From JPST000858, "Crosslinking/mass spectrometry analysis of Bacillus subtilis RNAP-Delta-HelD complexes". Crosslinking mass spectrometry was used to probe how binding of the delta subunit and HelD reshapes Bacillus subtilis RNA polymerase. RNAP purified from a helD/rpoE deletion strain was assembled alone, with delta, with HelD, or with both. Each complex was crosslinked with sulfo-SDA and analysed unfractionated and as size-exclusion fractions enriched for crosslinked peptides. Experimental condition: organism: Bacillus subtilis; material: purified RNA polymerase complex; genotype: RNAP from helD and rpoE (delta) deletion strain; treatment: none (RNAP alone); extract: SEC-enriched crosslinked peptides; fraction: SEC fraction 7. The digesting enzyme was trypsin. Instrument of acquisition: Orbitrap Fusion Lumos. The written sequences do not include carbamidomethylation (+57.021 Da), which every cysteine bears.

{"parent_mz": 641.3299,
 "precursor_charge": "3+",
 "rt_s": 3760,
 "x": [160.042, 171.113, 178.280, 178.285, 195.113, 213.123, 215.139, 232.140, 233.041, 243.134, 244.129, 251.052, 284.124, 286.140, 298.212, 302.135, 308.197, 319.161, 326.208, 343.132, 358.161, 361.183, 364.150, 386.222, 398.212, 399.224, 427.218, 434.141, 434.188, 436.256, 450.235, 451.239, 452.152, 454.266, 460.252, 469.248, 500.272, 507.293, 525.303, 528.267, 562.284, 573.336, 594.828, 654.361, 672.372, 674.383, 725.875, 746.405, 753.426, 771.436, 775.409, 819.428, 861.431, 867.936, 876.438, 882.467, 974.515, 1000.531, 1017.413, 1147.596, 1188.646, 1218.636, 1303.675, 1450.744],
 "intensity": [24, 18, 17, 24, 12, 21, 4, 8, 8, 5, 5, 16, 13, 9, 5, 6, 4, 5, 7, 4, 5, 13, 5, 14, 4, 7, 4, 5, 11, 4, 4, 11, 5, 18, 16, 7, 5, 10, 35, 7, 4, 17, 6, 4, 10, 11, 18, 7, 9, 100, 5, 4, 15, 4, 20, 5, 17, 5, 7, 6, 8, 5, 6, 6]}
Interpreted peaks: [(319.161, "y3"), (434.188, "y4"), (562.284, "y5"), (746.405, "y7"), (861.431, "y8"), (974.515, "y9"), (1188.646, "y11"), (594.828, "y11^2"), (1303.675, "y12"), (1450.744, "y13"), (725.875, "y13^2"), (775.409, "y14^2"), (876.438, "y16^2"), (171.113, "b2"), (286.140, "b3"), (244.129, "y2-H2O"), (302.135, "y3-NH3"), (364.150, "FDT internal")]
Top hit: AVDSVFDTILDALKDGDK
Certainty: confident
Modified residues: none
Formula: C84H136N20O31
Monoisotopic mass: 1920.9680 Da
Cleavages seen: 12 of 17
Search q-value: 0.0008
Neutral mass: 1920.968 Da
Order not fixed by the main ion series: A1-V2, T8-I9, A12-L13, G16-K18